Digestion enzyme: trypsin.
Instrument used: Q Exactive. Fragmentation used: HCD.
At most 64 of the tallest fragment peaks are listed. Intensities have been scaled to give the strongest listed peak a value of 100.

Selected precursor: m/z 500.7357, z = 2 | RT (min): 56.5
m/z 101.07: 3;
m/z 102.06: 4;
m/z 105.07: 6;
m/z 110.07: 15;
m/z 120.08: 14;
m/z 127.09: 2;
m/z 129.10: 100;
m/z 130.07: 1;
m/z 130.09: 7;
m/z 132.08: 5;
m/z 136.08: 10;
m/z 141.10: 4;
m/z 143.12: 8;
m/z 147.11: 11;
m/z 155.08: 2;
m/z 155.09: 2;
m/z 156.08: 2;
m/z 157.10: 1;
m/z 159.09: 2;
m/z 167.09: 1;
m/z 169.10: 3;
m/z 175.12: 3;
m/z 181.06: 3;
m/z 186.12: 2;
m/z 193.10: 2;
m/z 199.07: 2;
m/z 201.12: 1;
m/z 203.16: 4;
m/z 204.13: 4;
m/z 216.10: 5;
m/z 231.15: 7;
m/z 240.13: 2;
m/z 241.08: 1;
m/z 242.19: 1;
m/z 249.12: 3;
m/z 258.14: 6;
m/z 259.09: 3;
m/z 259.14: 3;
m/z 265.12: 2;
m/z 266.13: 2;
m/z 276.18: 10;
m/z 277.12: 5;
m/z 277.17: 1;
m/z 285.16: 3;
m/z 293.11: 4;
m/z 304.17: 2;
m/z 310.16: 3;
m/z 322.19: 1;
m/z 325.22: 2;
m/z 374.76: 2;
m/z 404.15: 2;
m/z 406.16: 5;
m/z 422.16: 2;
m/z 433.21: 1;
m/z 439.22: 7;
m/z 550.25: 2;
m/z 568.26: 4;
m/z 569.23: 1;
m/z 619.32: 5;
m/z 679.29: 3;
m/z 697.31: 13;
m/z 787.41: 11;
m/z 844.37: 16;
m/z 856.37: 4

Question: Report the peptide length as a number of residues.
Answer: 7 amino acid residues.

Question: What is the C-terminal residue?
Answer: Lysine, symbol K.

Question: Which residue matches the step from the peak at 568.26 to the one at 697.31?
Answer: Peak-to-peak difference 129.05; matches glutamate (E), residue mass 129.04.

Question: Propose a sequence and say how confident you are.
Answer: [Carbamidomethyl]-VFEEYEK, very likely

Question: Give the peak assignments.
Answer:
- imm(E), 102.06
- imm(F), 120.08
- a1, 129.10
- y1-NH3, 130.09
- imm(Y), 136.08
- y1, 147.11
- b1, 157.10
- EE-H2O internal, 241.08
- FE-CO internal, 249.12
- y2-H2O, 258.14
- EE internal, 259.09
- EY-CO internal, 265.12
- FE internal, 277.12
- EY internal, 293.11
- b2, 304.17
- EEY-H2O internal, 404.15
- FEE internal, 406.16
- EEY internal, 422.16
- b3, 433.21
- y3, 439.22
- y4-H2O, 550.25
- y4, 568.26
- y5-H2O, 679.29
- y5, 697.31
- y6, 844.37

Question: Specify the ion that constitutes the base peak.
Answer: You are looking at a1 at m/z 129.10, which corresponds to the first residue (V), charge 1+, minus CO.

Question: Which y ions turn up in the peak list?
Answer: y1, y3, y4, y5 and y6.